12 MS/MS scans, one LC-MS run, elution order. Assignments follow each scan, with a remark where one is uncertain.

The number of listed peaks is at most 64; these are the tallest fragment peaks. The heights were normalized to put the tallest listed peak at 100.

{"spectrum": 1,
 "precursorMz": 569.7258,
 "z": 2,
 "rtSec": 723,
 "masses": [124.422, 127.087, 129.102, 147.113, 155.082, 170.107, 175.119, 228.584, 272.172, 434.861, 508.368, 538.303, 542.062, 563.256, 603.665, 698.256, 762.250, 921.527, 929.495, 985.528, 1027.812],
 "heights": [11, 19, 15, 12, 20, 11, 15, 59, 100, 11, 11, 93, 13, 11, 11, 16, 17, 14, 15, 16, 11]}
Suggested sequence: unidentified

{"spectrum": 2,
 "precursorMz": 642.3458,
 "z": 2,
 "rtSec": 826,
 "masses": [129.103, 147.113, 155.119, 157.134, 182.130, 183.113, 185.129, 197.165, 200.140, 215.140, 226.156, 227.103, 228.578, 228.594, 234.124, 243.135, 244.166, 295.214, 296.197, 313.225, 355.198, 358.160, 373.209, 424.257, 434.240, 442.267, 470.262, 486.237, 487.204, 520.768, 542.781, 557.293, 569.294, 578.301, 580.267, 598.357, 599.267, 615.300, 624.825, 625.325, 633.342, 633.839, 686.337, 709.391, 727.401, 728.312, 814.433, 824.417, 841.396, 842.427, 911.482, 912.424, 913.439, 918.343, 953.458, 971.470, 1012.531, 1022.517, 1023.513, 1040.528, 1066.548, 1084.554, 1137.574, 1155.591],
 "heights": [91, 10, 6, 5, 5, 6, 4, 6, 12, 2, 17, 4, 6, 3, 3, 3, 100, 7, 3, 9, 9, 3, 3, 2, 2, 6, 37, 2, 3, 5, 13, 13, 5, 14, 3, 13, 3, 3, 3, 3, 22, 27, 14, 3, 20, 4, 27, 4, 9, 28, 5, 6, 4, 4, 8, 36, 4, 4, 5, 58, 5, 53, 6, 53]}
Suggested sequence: KALEDEKPEPK [confident]
Matched peaks: y1-H2O+ 129.103, y1+ 147.113, int AL-CO 157.134, b2-H2O+ 182.130, b2-NH3+ 183.113, int AL 185.129, b2+ 200.140, int LE-CO 215.140, y2-H2O+ 226.156, int PE 227.103, int LE 243.135, y2+ 244.166, b3-H2O+ 295.214, b3-NH3+ 296.197, b3+ 313.225, y3-H2O+ 355.198, int LED 358.160, y3+ 373.209, b4-H2O+ 424.257, b4+ 442.267, y4+ 470.262, y8++ 486.237, int LEDE 487.204, b9++ 520.768, y9++ 542.781, b5+ 557.293, b10++ 569.294, y10++ 578.301, y5+ 598.357, p-H2O++ 633.342, p-NH3++ 633.839, b6+ 686.337, y6-H2O+ 709.391, y6+ 727.401, b7+ 814.433, y7-H2O+ 824.417, y7+ 842.427, b8+ 911.482, y8-H2O+ 953.458, y8+ 971.470, a9+ 1012.531, b9-H2O+ 1022.517, b9+ 1040.528, y9-H2O+ 1066.548, y9+ 1084.554, b10+ 1137.574, y10+ 1155.591

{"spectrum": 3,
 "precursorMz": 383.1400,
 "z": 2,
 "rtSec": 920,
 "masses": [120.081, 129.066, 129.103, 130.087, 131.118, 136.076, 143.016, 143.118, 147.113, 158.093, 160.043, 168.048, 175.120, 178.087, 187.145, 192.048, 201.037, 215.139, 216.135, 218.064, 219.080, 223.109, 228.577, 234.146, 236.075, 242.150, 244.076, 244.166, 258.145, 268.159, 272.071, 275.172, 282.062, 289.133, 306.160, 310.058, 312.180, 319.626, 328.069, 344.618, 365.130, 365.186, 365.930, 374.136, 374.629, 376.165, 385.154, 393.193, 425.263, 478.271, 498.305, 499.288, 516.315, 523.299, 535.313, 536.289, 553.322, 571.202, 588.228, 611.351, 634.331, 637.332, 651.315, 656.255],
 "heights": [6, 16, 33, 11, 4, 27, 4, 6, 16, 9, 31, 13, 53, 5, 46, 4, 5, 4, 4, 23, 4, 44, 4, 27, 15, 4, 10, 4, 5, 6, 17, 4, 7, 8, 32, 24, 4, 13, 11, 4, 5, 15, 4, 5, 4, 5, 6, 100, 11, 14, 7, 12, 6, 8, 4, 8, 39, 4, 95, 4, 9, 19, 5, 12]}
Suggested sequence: unknown

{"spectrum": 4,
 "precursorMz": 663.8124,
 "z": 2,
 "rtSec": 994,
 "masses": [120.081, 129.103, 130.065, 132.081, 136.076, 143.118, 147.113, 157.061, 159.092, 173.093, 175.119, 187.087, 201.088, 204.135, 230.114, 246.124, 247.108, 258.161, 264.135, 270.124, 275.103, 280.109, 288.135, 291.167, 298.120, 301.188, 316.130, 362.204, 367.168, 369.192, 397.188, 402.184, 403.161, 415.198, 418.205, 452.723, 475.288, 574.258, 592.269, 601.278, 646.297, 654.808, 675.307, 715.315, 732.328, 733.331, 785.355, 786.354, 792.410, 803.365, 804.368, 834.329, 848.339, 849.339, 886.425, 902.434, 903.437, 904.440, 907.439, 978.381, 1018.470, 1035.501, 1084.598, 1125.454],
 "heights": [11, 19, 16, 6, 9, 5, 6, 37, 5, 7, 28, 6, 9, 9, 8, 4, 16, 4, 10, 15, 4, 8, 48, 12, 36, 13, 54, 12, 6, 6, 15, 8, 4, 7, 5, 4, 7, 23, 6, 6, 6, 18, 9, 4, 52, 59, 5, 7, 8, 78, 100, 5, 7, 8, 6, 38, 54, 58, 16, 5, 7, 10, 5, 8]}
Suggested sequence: QYQDSTEIASGK [probable]
Matched peaks: y1-H2O+ 129.103, immonium Y 136.076, y1+ 147.113, y2+ 204.135, a2+ 264.135, b2-NH3+ 275.103, y3+ 291.167, y4+ 362.204, b3-NH3+ 403.161, y5+ 475.288, p-H2O++ 654.808, y8+ 792.410, b7-H2O+ 834.329, y9+ 907.439, y10-NH3+ 1018.470, y10+ 1035.501

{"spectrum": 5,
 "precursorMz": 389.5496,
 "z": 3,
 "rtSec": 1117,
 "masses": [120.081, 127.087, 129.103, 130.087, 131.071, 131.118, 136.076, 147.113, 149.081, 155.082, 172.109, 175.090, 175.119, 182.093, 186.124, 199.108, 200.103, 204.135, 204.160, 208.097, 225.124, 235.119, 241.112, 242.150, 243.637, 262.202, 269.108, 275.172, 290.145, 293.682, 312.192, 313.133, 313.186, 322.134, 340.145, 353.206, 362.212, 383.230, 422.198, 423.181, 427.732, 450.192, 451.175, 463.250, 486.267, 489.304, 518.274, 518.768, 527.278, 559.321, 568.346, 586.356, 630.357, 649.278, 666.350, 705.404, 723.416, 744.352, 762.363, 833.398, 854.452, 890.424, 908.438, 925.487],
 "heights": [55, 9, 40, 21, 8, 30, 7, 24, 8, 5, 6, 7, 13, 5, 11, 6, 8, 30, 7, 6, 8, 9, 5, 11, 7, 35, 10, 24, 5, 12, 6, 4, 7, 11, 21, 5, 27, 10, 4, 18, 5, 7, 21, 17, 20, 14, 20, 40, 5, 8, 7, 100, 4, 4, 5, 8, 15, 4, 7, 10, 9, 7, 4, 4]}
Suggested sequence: no confident match

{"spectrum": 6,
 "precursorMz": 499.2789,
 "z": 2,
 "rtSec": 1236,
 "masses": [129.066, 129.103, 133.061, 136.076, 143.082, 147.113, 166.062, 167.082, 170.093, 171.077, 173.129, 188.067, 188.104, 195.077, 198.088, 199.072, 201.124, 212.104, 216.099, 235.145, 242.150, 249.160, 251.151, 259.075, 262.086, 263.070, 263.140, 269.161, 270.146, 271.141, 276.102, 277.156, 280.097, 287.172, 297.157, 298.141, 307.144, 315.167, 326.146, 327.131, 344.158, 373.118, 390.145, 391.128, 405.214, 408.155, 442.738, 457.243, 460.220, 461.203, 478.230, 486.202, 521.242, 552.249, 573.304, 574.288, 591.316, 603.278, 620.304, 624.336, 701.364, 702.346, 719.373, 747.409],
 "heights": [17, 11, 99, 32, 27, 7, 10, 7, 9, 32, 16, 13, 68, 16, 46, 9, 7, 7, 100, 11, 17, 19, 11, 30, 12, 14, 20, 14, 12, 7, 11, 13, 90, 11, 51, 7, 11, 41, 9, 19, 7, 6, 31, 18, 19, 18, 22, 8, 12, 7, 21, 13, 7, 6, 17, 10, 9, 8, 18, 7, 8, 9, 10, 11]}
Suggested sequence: IHDLLVC(cam)K [probable]
Matched peaks: y1-H2O+ 129.103, y1+ 147.113, b2+ 251.151, y2+ 307.144, y7++ 442.738, y6+ 747.409

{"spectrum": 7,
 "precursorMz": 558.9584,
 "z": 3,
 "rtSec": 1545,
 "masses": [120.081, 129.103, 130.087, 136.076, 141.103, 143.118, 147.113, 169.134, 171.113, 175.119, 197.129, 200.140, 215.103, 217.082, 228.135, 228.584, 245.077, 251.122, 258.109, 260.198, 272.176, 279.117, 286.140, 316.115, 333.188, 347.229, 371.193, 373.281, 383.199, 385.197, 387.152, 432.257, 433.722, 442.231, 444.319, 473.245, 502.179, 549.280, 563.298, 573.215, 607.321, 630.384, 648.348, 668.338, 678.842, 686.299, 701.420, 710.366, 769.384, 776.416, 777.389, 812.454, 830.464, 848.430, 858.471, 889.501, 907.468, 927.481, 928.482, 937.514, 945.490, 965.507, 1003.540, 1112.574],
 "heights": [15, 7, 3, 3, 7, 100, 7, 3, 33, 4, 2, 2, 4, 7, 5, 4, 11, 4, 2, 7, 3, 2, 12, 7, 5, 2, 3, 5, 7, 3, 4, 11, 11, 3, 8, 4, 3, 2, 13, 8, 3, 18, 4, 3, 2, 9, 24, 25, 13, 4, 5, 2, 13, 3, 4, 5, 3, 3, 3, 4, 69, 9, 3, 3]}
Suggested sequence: TPVRGEEPVFMVTGR [confident]
Matched peaks: immonium F 120.081, a2+ 171.113, y1+ 175.119, int GEE 316.115, y3+ 333.188, b7++ 385.197, y4+ 432.257, b8++ 433.722, y5+ 563.298, int PVRGEE 668.338, y6+ 710.366, b7+ 769.384, b8-H2O+ 848.430, a9+ 937.514, b9+ 965.507, b10+ 1112.574
Likely co-fragmented peptide: AVDEAADALLK (2+), giving y1+ 147.113, y2+ 260.198, b3+ 286.140, y3+ 373.281, y4+ 444.319, y6+ 630.384, y7+ 701.420, y8+ 830.464, y9+ 945.490

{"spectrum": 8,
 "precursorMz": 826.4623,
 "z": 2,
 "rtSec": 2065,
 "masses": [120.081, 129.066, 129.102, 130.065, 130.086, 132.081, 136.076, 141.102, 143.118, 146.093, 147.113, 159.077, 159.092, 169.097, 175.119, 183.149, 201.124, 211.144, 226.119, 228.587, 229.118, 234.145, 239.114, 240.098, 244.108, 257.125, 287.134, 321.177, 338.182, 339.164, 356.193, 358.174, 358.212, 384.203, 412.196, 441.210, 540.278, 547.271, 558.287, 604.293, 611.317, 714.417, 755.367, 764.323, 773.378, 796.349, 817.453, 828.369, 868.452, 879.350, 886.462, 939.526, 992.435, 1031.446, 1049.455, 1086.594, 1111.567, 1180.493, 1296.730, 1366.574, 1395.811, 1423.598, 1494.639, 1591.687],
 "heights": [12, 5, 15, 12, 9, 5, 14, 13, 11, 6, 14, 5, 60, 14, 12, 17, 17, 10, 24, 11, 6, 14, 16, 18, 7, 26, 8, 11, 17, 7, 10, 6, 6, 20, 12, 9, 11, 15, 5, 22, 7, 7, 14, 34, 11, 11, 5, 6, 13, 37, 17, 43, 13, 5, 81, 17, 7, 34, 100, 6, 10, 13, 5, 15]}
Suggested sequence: QQVPIFPQPLITDR [probable]
Matched peaks: immonium F 120.081, y1+ 175.119, b2-H2O+ 239.114, b2-NH3+ 240.098, b2+ 257.125, b3-H2O+ 338.182, b3-NH3+ 339.164, b3+ 356.193, int PIF 358.212, y6+ 714.417, p-H2O++ 817.453, y8+ 939.526, y9+ 1086.594, y11+ 1296.730, y12+ 1395.811

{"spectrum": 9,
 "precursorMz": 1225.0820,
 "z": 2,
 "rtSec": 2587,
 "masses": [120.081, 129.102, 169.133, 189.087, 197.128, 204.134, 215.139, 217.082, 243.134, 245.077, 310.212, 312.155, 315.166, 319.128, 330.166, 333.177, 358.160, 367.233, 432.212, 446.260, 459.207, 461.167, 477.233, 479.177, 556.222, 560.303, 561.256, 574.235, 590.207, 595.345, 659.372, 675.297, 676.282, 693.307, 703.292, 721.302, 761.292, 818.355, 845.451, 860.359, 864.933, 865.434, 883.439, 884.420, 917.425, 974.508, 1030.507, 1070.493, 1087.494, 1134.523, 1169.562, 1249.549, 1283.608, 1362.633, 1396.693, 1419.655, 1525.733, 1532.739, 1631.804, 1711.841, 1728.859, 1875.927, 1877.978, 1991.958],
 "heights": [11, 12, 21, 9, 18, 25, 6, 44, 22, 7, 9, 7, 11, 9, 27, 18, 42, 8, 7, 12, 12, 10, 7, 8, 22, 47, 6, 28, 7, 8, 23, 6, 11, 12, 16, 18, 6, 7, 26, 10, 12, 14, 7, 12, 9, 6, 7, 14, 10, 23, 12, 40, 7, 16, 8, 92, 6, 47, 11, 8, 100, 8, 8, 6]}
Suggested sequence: SELEDFPVLGIDC(cam)EWVNLEGK [confident]
Matched peaks: immonium F 120.081, y1-H2O+ 129.102, int PV-CO 169.133, a2+ 189.087, int PV 197.128, y2+ 204.134, int EL-CO 215.139, b2+ 217.082, int EL 243.134, int ED 245.077, int PVL 310.212, b3-H2O+ 312.155, y3-H2O+ 315.166, b3+ 330.166, y3+ 333.177, int LED 358.160, int PVLG 367.233, y4+ 446.260, b4+ 459.207, b5-H2O+ 556.222, y5+ 560.303, b5+ 574.235, int PVLGID 595.345, y6+ 659.372, a6+ 693.307, b6-H2O+ 703.292, b6+ 721.302, b7+ 818.355, y7+ 845.451, y15++ 864.933, y15++ isotope 865.434, b8+ 917.425, b9+ 1030.507, y9+ 1134.523, y10+ 1249.549, y11+ 1362.633, y12+ 1419.655, y13+ 1532.739, y14+ 1631.804, y15-NH3+ 1711.841, y15+ 1728.859, y16+ 1875.927

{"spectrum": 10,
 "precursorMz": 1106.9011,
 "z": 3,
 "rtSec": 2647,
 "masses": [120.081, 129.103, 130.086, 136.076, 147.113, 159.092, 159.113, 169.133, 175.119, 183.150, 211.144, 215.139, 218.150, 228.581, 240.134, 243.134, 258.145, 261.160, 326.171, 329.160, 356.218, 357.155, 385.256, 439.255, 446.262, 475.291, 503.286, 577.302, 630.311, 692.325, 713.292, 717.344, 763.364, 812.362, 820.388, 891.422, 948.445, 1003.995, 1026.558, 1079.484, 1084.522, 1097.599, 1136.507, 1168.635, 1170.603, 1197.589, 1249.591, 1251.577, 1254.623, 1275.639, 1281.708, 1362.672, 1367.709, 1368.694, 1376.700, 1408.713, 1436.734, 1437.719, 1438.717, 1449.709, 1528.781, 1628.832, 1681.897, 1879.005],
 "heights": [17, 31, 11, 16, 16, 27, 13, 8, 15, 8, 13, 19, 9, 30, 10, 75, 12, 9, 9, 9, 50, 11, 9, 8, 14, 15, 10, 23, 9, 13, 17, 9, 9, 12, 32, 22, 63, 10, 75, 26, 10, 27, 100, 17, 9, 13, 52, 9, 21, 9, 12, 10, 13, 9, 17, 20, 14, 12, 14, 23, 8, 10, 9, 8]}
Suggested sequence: LELFPVELEKDSEGLGISIIGMGAGADMGLEK [confident]
Matched peaks: immonium F 120.081, y1-H2O+ 129.103, y1-NH3+ 130.086, y1+ 147.113, a2+ 215.139, b2+ 243.134, y2-H2O+ 258.145, int LF 261.160, int PVE 326.171, b3+ 356.218, int PVEL 439.255, y4+ 446.262, a4+ 475.291, b4+ 503.286, y5+ 577.302, y6+ 692.325, y7+ 763.364, y8+ 820.388, y9+ 891.422, y10+ 948.445, y11+ 1079.484, y12+ 1136.507, y13+ 1249.591, y14+ 1362.672, y28++ 1408.713, y15+ 1449.709

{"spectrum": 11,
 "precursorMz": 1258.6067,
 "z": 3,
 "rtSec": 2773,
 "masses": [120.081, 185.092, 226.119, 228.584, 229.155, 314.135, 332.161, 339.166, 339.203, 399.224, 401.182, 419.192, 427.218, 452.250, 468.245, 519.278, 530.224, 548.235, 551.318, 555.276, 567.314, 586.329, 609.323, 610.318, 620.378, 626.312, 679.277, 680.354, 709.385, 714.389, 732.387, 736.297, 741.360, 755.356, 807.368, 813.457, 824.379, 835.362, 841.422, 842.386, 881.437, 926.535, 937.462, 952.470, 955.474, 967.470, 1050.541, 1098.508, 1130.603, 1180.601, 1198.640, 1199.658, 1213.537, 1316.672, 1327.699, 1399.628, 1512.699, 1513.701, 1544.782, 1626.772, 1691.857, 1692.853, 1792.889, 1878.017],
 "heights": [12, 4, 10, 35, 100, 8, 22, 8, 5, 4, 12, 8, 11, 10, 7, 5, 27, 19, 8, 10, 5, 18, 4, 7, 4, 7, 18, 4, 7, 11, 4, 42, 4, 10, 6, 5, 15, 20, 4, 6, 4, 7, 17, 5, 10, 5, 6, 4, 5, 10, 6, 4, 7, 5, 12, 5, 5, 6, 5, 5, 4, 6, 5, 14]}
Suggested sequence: no reliable match

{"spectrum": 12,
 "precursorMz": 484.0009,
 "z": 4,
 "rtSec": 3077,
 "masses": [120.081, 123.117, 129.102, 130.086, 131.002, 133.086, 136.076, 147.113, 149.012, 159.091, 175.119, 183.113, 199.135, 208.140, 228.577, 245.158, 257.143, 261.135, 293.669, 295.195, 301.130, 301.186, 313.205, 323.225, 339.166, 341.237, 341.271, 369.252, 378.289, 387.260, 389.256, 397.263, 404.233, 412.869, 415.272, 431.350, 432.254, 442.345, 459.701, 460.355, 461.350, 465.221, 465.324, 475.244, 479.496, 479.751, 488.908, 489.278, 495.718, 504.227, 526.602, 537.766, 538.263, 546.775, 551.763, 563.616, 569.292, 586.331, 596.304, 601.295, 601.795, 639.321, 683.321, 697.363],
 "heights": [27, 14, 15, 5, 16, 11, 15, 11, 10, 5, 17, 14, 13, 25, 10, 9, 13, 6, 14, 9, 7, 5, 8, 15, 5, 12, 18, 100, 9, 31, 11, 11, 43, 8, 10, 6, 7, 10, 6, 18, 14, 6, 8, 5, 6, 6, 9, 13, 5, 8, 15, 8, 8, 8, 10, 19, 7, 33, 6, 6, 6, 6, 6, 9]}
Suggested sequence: no confident match

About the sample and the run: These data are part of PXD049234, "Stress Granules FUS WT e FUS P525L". The sample was taken from Homo sapiens. Arsenite-induced stress granules enriched by mild lysis and differential centrifugation, immunoprecipitated via GFP-G3BP1 on magnetic beads; on-bead reduction, alkylation, digestion, desalting; LC-MS/MS on Orbitrap Exploris 480, positive ESI. Sample conditions: material: stress granule immunoprecipitate; genotype: FUS P525L; treatment: anti-GFP pull-down (GFP-G3BP1); stress: sodium arsenite 0.5 mM. The enzyme used for digestion was trypsin. Acquisition details: instrument Orbitrap Exploris 480, fragmentation HCD.